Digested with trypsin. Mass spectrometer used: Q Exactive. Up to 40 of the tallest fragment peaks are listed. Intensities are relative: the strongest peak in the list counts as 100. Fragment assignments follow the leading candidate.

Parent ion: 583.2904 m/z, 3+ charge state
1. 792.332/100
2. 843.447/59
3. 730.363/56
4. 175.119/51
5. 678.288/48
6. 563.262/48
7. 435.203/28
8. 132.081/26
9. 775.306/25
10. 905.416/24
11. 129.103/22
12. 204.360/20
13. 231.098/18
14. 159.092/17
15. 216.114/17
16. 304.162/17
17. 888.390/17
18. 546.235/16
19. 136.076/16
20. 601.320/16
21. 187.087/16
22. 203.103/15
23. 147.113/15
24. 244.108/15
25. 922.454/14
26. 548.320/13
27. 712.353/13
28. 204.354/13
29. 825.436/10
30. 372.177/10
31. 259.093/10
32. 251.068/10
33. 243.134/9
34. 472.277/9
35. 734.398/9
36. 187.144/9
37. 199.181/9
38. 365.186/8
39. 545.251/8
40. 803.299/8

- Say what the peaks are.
  y1 at 175.119, int(TE-CO) at 203.103, int(TE) at 231.098, int(EL) at 243.134, int(EE) at 259.093, y2 at 304.162, int(ELE) at 372.177, y3 at 435.203, b4 at 472.277, y4-H2O at 545.251, y4-NH3 at 546.235, y4 at 563.262, b5 at 601.320, y5 at 678.288, b6-H2O at 712.353, b6 at 730.363, y6-NH3 at 775.306, y6 at 792.332, b7-H2O at 825.436, b7 at 843.447, y7-NH3 at 888.390, y7 at 905.416

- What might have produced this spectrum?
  {"KTELEELLNDQMER": "high, 99%"}

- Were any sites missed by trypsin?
  The sequence shows 1: after K1.

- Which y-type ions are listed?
  y1, y2, y3, y4, y5, y6 and y7.